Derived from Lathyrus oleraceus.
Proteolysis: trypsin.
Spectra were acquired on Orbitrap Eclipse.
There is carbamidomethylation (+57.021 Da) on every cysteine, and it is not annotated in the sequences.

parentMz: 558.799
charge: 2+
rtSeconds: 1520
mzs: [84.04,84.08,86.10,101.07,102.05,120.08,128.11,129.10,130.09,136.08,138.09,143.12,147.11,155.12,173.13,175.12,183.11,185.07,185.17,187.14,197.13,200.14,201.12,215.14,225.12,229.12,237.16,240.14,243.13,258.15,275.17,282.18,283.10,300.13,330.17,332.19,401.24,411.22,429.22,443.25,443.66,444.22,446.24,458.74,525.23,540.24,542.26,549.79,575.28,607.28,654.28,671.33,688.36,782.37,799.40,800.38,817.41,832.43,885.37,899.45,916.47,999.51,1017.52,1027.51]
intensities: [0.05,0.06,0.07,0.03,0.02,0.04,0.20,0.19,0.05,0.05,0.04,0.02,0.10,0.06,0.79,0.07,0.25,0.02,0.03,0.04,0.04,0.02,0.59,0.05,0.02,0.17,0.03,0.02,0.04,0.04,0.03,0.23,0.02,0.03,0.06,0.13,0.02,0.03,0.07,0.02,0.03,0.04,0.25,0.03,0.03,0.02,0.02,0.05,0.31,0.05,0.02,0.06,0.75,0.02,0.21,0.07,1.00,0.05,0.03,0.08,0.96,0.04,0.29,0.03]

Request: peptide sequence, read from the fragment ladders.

In neutral form, the 2+ precursor at m/z 558.799 has a mass of 1115.583 Da.

y series, read from the C-terminus, starting from water plus a proton (19.018):
y1 147.11: +128.09 = K
y2 275.17: +128.06 = Q
y3 332.19: +57.02 = G
y4 446.24: +114.05 = N
y5 575.28: +129.04 = E
y6 688.36: +113.08 = L/I
y7 817.41: +129.05 = E
y8 916.47: +99.06 = V
y9 1017.52: +101.05 = T
Last y ion to MH+: 99.07 = V

The matched sequence, VTVELENGQK, has a theoretical mass of 1115.582 Da. The ladders do not distinguish L from I.

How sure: 99%
Interpreted peaks: {"y1": 147.11, "y2": 275.17, "y3": 332.19, "y4": 446.24, "y5": 575.28, "y6": 688.36, "y7": 817.41, "y8": 916.47, "y8^2": 458.74, "y9": 1017.52, "b2": 201.12, "y1-H2O": 129.10, "y1-NH3": 130.09, "y2-NH3": 258.15, "y6-NH3": 671.33, "y7-H2O": 799.40, "y7-NH3": 800.38, "y8-NH3": 899.45, "y9-H2O": 999.51, "b2-H2O": 183.11, "b3-H2O": 282.18, "b4-H2O": 411.22, "a2": 173.13, "prec-H2O^2": 549.79, "EL-CO internal": 215.14, "EL-H2O internal": 225.12, "VE internal": 229.12, "EL internal": 243.13, "NGQ internal": 300.13, "TVE internal": 330.17, "TVEL internal": 443.25, "E-H2O immonium": 84.04, "K-NH3 immonium": 84.08, "L/I immonium": 86.10, "Q immonium": 101.07, "E immonium": 102.05}